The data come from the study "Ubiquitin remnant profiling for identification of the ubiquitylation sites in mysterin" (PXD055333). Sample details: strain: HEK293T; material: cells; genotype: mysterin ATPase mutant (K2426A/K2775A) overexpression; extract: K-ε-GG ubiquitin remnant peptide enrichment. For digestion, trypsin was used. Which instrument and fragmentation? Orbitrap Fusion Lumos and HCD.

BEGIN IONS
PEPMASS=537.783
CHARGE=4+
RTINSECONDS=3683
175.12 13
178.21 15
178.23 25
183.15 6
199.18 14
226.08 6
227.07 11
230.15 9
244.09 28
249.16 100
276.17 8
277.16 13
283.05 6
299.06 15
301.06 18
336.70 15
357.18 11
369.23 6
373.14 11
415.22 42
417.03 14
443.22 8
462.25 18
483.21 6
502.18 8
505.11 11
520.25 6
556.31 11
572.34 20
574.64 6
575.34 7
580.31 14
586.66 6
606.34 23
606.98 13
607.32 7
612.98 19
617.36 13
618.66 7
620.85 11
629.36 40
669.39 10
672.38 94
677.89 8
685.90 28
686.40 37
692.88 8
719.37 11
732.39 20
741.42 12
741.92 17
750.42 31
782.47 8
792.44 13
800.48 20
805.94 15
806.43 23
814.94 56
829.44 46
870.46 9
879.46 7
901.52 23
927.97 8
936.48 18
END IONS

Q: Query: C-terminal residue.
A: That is arginine (R).

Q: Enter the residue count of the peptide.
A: 16 amino acid residues.

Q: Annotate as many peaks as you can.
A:
y1 +R	175.12
y2 +T	276.17
y3 +W	462.25
y4 +I	575.34
y5 +P	672.38
y5^2	336.70
y6 +K	800.48
y7 +T	901.52
y8^2 +K(gg)	572.34
y9^2 +N	629.36
y10^2 +L	685.90
y11^2 +E	750.42
y12^2 +E	814.94
y14^2 +DQ	936.48
b2 +YI	277.16
y6-18	782.47
y9-17^2	620.85
y11-18^2	741.42
y11-17^2	741.92
y12-18^2	805.94
y12-17^2	806.43
y13-17^2	870.46
b14-18^2	927.97
a2	249.16
internal TK	230.15
internal DQ	244.09
internal DQE	373.14
internal DQEE	502.18
y10^2 iso1	686.40

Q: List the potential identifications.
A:
1. YIDQEELNK(gg)TKPIWTR (prob. 0.99)

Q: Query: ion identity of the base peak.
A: The peak at m/z 249.16 is the ion a2, which here means the first 2 residues (YI), charge 1+, minus CO.